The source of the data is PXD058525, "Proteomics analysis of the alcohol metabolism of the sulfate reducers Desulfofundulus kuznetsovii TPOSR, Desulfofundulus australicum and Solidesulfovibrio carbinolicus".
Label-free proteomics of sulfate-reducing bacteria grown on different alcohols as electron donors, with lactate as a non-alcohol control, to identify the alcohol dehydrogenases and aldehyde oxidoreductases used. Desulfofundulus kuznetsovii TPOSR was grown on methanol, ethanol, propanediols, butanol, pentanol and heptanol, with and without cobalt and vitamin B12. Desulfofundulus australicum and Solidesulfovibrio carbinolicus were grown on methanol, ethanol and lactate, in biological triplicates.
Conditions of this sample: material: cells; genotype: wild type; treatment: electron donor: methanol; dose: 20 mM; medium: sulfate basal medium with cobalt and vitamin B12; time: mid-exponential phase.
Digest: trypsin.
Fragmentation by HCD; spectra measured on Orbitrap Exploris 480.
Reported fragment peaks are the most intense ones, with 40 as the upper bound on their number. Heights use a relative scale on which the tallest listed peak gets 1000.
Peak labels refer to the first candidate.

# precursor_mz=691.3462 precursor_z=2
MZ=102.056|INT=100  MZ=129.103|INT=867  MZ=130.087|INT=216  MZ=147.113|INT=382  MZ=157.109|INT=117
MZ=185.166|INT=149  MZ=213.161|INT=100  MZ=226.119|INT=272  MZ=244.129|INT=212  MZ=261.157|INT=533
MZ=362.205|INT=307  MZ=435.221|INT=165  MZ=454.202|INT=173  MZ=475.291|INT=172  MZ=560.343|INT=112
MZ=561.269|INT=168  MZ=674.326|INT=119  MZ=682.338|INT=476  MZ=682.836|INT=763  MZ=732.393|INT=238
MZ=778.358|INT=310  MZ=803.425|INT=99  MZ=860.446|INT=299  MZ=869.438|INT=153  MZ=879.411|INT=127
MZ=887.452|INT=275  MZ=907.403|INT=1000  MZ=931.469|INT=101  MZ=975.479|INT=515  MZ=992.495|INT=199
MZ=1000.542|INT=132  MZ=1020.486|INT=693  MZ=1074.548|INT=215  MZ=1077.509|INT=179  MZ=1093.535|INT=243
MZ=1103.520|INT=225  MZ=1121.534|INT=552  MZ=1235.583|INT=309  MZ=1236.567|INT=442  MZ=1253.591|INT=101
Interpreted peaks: 147.113 y1 | 261.157 y2 | 362.205 y3 | 475.291 y4 | 778.358 b6 | 907.403 b7 | 454.202 b7^2 | 1020.486 b8 | 1121.534 b9 | 561.269 b9^2 | 1235.583 b10 | 129.103 y1-H2O | 130.087 y1-NH3 | 244.129 y2-NH3 | 879.411 y7-NH3 | 1103.520 b9-H2O | 992.495 a8 | 1093.535 a9 | 682.338 parent-H2O^2 | 682.836 parent-NH3^2 | 102.056 imm(E)
Match: RPMTYEELTNK
Probability correct: 0.99
Lower-ranked matches: nothing close
Mods: none; Chemical formula: C59H96N16O20S; Theoretical neutral mass: 1380.6708 Da; Bonds covered: 5 of 10; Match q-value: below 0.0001; Source protein: Polysaccharide biosynthesis protein (C3Y92_18940, A0A4P6HPH4); Precursor neutral mass: 1380.678 Da; Stretches of unproven order: R1-E6